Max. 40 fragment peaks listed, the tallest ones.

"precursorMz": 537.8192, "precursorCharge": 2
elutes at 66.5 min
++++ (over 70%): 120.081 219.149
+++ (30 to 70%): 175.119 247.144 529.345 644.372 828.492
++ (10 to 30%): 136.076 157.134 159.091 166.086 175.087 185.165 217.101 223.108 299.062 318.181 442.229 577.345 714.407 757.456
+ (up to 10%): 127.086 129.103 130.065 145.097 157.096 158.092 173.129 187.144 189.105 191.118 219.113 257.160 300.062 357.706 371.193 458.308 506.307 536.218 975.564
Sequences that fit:
* VFAIDAAIVR - near certain, 99%
Modifications: none | Molecular formula: C50H83N13O13 | Monoisotopic mass: 1073.6233 Da | Matched intensity: 65% | Protein: Cullin family profile domain-containing protein (PTSG_11740, F2U0F8) | Species: Salpingoeca rosetta | Observed mass: 1073.624 Da
Peak assignments: 120.081 is immonium F | 158.092 is y1-NH3 | 175.119 is y1 | 191.118 is FA-CO internal | 219.113 is FA internal | 219.149 is a2 | 247.144 is b2 | 257.160 is y2-NH3 | 318.181 is b3 | 371.193 is AIDA internal | 458.308 is y4 | 529.345 is y5 | 644.372 is y6 | 757.456 is y7 | 828.492 is y8 | 975.564 is y9

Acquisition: Protease: trypsin.